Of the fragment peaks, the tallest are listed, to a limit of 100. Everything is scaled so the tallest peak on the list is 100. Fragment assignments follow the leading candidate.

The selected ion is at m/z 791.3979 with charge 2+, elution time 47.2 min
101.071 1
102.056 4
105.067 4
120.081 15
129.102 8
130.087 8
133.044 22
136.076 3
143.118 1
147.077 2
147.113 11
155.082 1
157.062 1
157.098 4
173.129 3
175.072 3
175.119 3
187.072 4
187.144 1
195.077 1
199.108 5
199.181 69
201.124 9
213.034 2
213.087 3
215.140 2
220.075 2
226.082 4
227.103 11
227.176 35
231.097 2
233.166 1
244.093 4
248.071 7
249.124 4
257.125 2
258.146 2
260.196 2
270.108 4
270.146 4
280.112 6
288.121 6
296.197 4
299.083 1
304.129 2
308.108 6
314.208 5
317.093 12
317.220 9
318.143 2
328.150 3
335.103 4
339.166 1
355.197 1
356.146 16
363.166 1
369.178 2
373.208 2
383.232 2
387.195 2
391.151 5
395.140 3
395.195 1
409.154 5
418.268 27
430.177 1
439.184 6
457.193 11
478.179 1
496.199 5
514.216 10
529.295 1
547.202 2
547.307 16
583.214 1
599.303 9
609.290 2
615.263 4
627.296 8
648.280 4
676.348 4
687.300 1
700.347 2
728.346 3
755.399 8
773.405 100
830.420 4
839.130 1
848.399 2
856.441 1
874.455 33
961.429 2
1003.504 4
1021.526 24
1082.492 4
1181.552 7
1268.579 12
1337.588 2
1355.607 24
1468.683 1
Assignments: y7 = 773.405, a2 = 199.181, b2 = 227.176, y8 = 874.455, y4 = 418.268, y9 = 1021.526, y12 = 1355.607, immonium C(cam) = 133.044, PEE internal = 356.146, y5 = 547.307, immonium F = 120.081, y11 = 1268.579, SSC(cam)-H2O internal = 317.093, y1 = 147.113, TPEE internal = 457.193, PE internal = 227.103, PEETG internal = 514.216, y3 = 317.220, LS internal = 201.124, PEETGI internal = 627.296, y7-H2O = 755.399, y1-H2O = 129.102, y1-NH3 = 130.087, y10 = 1181.552, SC(cam) internal = 248.071, C(cam)F-CO internal = 280.112, C(cam)F internal = 308.108, ETG internal = 288.121, TP internal = 199.108, C(cam)FT internal = 409.154, b3 = 314.208, b3-H2O = 296.197, immonium E = 102.056, SSC(cam) internal = 335.103, y6 = 676.348, ETG-H2O internal = 270.108, FT internal = 249.124, y9-H2O = 1003.504, ET-H2O internal = 213.087, SC(cam)F internal = 395.140, SS internal = 175.072, TPE internal = 328.150, LS-CO internal = 173.129, SC(cam)-CO internal = 220.075, SS-CO internal = 147.077, b4-H2O = 383.232, ET internal = 231.097, y12-H2O = 1337.588, y2 = 260.196, y13 = 1468.683, y5-H2O = 529.295, SS-H2O internal = 157.062, y8-H2O = 856.441
Putative IDs:
- ILSSC(cam)FTPEETGIK (prob. 99%)
Molecular formula: C69H112N16O24S
Intensity explained: 84%
Bonds covered: 13 of 13
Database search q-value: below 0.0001
Measured neutral mass: 1580.781 Da

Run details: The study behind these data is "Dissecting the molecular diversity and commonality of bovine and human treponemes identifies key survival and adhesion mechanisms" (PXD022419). Recorded for this sample: material: cell pellet. Digestion protease: trypsin. The experiment used Q Exactive as its mass spectrometer.